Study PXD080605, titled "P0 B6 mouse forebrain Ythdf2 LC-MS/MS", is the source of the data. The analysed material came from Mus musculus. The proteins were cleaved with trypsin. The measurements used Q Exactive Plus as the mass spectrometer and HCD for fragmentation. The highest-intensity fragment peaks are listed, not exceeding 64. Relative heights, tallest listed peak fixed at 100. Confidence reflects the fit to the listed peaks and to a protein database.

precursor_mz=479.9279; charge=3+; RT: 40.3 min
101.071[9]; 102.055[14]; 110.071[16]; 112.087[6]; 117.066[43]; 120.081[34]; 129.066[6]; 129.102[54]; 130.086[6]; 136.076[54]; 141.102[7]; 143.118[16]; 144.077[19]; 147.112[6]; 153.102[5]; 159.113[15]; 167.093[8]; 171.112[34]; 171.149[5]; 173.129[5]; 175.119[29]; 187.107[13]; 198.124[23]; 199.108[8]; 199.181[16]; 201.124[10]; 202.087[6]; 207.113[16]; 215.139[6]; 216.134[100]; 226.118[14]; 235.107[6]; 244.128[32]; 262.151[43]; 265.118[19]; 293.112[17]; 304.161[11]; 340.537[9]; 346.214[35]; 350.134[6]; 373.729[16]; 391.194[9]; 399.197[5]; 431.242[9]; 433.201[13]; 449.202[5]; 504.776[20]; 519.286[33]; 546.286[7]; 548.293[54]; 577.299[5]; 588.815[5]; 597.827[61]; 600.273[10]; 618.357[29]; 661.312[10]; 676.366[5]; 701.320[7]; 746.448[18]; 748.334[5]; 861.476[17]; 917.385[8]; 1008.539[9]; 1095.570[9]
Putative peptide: [Carbamidomethyl]-SVVSFDKVKESR (prob. 0.70)
Ions assigned:
175.119	y1
262.151	y2
391.194	y3
519.286	y4
618.357	y5
746.448	y6
373.729	y6^2+
861.476	y7
431.242	y7^2+
1008.539	y8
504.776	y8^2+
1095.570	y9
548.293	y9^2+
597.827	y10^2+
244.128	b2
577.299	b5
588.815	b10^2+
226.118	b2-H2O
117.066	a1
216.134	a2
159.113	internal VS-CO
187.107	internal VS
207.113	internal SF-CO
235.107	internal SF
350.134	internal SFD
449.202	internal VSFD
102.055	Imm-E
112.087	Imm-R-NH3
120.081	Imm-F